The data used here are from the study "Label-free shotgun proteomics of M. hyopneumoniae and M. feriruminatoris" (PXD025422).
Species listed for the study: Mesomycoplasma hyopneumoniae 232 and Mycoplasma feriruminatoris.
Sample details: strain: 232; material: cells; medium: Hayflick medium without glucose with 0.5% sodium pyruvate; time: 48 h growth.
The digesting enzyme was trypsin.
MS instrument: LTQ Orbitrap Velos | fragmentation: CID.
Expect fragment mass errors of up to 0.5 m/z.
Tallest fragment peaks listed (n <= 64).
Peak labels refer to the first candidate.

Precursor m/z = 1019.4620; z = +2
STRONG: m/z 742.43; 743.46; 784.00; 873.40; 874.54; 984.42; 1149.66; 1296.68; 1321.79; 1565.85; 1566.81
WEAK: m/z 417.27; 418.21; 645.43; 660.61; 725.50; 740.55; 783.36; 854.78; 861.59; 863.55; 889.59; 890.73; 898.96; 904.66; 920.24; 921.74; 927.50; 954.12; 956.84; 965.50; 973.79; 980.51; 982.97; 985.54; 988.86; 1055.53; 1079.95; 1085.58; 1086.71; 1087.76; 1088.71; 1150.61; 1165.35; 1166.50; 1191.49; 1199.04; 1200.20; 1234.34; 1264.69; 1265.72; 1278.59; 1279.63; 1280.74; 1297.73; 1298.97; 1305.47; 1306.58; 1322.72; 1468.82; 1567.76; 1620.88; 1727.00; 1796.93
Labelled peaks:
* 742.43 = y6+
* 1565.85 = y13+
* 873.40 = y7+
* 1566.81 = y13+ M+1
* 1296.68 = b11+
* 743.46 = y6+ M+1
* 1149.66 = y9+
* 1321.79 = y11+
* 874.54 = y7+ M+1
* 863.55 = y14++
* 1150.61 = y9+ M+1
* 645.43 = y5+
* 1297.73 = b11+ M+1
* 1322.72 = y11+ M+1
* 783.36 = y13++
* 1796.93 = y15+
* 1279.63 = b11-NH3+
* 1620.88 = b14+
* 898.96 = y15++
* 1264.69 = y10+
* 1468.82 = y12+
* 725.50 = y6-NH3+
* 889.59 = b8+
* 1278.59 = b11-H2O+
* 861.59 = a8+
* 1280.74 = b11-NH3+ M+1
Peptide call: LQAC(cam)PFGDFEMPNLENR
Confidence: near certain, 99%
Formula: C88H132N24O28S2
Monoisotopic mass: 2036.9084 Da
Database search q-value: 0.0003
Protein: UvrABC system protein A (uvrA, Q601B4)
Position in protein: 254-270
Species: Mesomycoplasma hyopneumoniae
Precursor neutral mass: 2036.909 Da
Order not fixed by the main ion series: L1-Q2, F9-E10, N13-L14, E15-R17